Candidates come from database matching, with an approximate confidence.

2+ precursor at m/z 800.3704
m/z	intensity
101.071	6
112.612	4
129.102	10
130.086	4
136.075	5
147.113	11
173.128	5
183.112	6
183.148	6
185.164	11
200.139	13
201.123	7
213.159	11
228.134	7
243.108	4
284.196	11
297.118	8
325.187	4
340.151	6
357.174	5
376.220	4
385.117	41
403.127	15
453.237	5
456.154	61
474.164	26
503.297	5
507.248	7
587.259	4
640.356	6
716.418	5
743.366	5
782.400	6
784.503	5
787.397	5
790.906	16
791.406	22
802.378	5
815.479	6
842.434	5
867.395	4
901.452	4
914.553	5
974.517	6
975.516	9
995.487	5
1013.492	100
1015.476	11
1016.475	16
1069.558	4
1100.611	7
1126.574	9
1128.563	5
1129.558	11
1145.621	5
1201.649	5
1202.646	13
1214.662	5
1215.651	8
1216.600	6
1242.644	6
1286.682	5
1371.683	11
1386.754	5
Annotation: 147.113 is y1 +K, 376.220 is y3 +TQ, 787.397 is y6 +YTF, 1013.492 is y8 +PE, 507.248 is y8++, 1126.574 is y9 +I, 403.127 is b4, 474.164 is b5 +A, 129.102 is y1-H2O, 130.086 is y1-NH3, 995.487 is y8-H2O, 385.117 is b4-H2O, 456.154 is b5-H2O, 101.071 is Imm-Q, 136.075 is Imm-Y
Leading candidate: C[Pyro-carbamidomethyl]SATAIPEYTFTQK
Est. probability: 35%

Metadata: Enzyme: trypsin. Instrument: Orbitrap Exploris 480, HCD.